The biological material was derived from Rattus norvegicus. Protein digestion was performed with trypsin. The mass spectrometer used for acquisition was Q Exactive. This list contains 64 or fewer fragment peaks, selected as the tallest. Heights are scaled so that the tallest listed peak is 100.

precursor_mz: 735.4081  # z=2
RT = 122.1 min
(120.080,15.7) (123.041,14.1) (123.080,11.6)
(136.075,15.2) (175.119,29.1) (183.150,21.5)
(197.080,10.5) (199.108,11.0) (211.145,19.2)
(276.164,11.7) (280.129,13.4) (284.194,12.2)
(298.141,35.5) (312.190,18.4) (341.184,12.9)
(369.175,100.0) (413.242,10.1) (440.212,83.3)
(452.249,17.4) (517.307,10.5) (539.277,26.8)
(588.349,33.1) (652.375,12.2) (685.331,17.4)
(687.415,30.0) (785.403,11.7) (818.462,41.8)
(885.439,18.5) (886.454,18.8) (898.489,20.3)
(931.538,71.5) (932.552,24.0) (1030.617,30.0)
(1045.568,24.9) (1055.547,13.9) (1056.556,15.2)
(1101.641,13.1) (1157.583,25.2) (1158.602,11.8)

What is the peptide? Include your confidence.
(pyro)-QSVAAVLMVAQLTR
ID confidence: 99%

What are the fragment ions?
b4 369.175, b5 440.212, y8 931.538, y7 818.462, b3 298.141, y5 588.349, y6 687.415, y9 1030.617, y1 175.119, b6 539.277, b3-H2O 280.129, y10 1101.641, a4 341.184, b7 652.375, y2 276.164, y4 517.307

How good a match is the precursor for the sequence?
Using the theoretical m/z of 735.4109, one obtains an error of -3.8 ppm.